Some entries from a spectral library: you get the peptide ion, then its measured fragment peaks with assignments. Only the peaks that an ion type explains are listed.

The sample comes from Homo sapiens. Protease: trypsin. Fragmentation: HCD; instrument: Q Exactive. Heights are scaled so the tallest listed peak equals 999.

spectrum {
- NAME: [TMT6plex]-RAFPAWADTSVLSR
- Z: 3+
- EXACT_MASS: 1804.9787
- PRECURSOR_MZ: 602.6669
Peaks
120.081=227 [imm F]
158.092=91 [y1-NH3+]
159.092=999 [imm W]
175.119=271 [y1+]
193.639=117 [b1++]
230.170=169 [cleaved tag]
245.124=160 [y2-NH3+]
262.151=79 [y2+]
302.692=152 [b3++]
351.218=327 [b4++]
358.208=73 [y3-NH3+]
375.234=92 [y3+]
386.737=294 [b5++]
440.282=190 [b2-NH3+]
474.303=103 [y4+]
479.776=304 [b6++]
515.294=117 [b7++]
561.335=205 [y5+]
572.808=384 [b8++]
576.383=98 [a3+]
587.349=429 [b3-NH3+]
604.377=88 [b3+]
623.330=94 [b9++]
644.375=65 [y6-H2O+]
657.843=159 [b10-H2O++]
662.382=635 [y6+]
666.847=145 [b10++]
701.427=88 [b4+]
744.472=347 [a5+]
755.440=263 [b5-NH3+]
772.467=370 [b5+]
777.410=429 [y7+]
830.435=62 [y8-H2O+]
848.447=486 [y8+]
1034.522=225 [y9+]
1105.562=78 [y10+]
1202.617=80 [y11+]
}
Conf.: 0.99

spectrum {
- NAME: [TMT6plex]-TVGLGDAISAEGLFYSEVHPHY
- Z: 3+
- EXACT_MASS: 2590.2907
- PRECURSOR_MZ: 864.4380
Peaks
120.081=218 [imm F]
136.076=186 [imm Y]
228.134=151 [GLG internal]
230.170=640 [cleaved tag]
319.141=224 [y2+]
416.193=289 [y3+]
430.285=269 [b2+]
487.307=196 [b3+]
600.391=223 [b4+]
657.411=80 [b5+]
772.439=999 [b6+]
843.477=882 [b7+]
868.392=73 [y7+]
956.562=298 [b8+]
1081.509=125 [y20++]
1300.695=185 [b12+]
}
Conf.: 0.99